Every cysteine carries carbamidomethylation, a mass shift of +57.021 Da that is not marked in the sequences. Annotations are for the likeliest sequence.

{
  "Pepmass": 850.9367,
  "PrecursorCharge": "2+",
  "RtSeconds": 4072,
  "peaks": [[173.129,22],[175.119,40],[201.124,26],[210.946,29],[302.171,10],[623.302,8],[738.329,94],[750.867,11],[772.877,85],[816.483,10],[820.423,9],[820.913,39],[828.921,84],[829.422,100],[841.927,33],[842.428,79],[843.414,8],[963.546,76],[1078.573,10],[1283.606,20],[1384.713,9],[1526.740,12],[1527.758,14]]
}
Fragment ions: {"a2": 173.129, "y1": 175.119, "b2": 201.124, "b3": 302.171, "b6": 623.302, "b7": 738.329, "y7": 816.483, "prec-H2O²⁺": 841.927, "prec-NH3²⁺": 842.428, "y8": 963.546, "y9": 1078.573, "y11-NH3": 1283.606, "b14": 1526.740}
Top hit: TVTVAEDFPAFIVNR and a sodium ion in place of a proton (+21.982 Da), position not fixed by the fragments
How sure: tentative, 40%
Not ruled out: none
Observed mass: 1699.859 Da

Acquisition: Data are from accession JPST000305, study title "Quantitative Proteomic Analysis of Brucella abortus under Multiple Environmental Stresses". Species of origin: Brucella abortus. Recorded for this sample: strain: 104-M; material: cells. Proteins were digested with trypsin. The instrument was Q Exactive.